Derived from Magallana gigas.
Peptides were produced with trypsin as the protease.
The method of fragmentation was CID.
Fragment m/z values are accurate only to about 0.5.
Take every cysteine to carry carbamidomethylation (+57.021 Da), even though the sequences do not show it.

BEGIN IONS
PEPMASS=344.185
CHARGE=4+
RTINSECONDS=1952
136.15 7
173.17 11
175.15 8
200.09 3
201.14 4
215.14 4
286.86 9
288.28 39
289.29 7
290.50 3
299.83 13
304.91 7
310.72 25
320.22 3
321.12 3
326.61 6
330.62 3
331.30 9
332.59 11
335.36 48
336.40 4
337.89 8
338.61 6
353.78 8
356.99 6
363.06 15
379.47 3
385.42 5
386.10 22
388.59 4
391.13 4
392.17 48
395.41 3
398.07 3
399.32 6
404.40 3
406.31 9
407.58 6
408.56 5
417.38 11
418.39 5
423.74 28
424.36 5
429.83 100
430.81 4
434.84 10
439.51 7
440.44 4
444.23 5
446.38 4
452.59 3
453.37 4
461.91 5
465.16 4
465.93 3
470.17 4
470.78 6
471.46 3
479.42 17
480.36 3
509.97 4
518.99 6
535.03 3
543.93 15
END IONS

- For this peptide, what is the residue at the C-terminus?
  Arginine, R.

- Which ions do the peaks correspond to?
  - Imm-Y, 136.15
- a2, 173.17
- y1, 175.15
- b2, 201.14
- y2, 288.28
- y5-H2O 2+, 331.30
- b9 3+, 363.06
- y9 3+, 392.17
- y3, 417.38
- y10 3+, 429.83
- b8 2+, 479.42
- b9 2+, 543.93

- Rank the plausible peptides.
  SLHNDKVYELR (high)